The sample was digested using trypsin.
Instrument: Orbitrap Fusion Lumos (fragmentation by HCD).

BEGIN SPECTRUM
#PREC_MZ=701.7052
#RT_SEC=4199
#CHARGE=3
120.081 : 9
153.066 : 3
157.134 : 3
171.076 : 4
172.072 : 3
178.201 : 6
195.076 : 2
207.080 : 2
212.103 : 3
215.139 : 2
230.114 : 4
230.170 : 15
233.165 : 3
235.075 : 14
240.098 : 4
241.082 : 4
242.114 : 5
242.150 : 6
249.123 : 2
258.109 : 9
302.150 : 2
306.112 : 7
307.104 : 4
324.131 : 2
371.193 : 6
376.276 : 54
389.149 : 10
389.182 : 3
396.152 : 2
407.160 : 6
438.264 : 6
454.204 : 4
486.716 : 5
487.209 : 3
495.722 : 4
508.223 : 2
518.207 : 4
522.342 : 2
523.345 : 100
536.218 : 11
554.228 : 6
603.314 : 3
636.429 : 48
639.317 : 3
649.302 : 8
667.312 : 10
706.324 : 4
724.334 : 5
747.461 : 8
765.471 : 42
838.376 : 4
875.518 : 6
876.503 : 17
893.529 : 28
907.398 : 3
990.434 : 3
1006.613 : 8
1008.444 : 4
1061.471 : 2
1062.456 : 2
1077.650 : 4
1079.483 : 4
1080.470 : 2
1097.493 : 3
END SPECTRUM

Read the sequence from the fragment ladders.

The precursor ion (m/z 701.7052, charge 3+) has a neutral mass of 2102.094 Da.

y ladder, read from the C-terminal end, beginning with water plus a proton (19.018):
y1 376.276: +357.258 = K(+229.16)
y2 523.345: +147.069 = F
y3 636.429: +113.084 = L/I
y4 765.471: +129.042 = E
y5 893.529: +128.058 = Q
y6 1006.613: +113.084 = L/I
y7 1077.650: +71.037 = A
Step from the last y ion to MH+: 1025.45 = a gap (residues unknown)

Here is the b series, read from the N-terminus and starting from a proton (1.007):
b2 235.075: +234.068 = a gap, perhaps M(+15.99) + S
b3 306.112: +71.037 = A
b4 407.160: +101.048 = T
b5 554.228: +147.068 = F
b6 667.312: +113.084 = L/I
b7 724.334: +57.022 = G
b8 838.376: +114.042 = N
b? 1097.493: +259.117 = a gap, perhaps C(+57.02) + V, or M + Q

From b 838.376, y 1077.650 and the neutral mass: 188.08 = a gap, perhaps S + T

Together the steps give (234.068 Da)ATFLGN(188.08 Da)ALQELFK[+229.1629], with each open stretch written as its mass. Mass does not tell L from I, so L stands for either.

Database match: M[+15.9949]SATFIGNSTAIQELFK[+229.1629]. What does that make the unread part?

M[+15.9949]S accounts for the 234.068 gap (calc. 234.067).
ST accounts for the 188.08 gap (calc. 188.080).
The peptide's calculated mass is 2102.092 Da.

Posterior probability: 99%
Ion assignments:
120.081,immonium F
171.076,b(2)-CH4SO
172.072,int GN
207.080,a(2)
230.114,int QE-CO
230.170,tag ion
235.075,b(2)
240.098,int QE-H2O
242.114,b(3)-CH4SO
242.150,int IQ
249.123,int TF
258.109,int QE
306.112,b(3)
371.193,int IQE
376.276,y(1)
389.149,b(4)-H2O
407.160,b(4)
438.264,y(5)-H2O(2+)
523.345,y(2)
536.218,b(5)-H2O
554.228,b(5)
603.314,b(6)-CH4SO
636.429,y(3)
639.317,a(6)
649.302,b(6)-H2O
667.312,b(6)
706.324,b(7)-H2O
724.334,b(7)
747.461,y(4)-H2O
765.471,y(4)
838.376,b(8)
875.518,y(5)-H2O
876.503,y(5)-NH3
893.529,y(5)
907.398,b(9)-H2O
1006.613,y(6)
1008.444,b(10)-H2O
1077.650,y(7)
1079.483,b(11)-H2O
1080.470,b(11)-NH3
1097.493,b(11)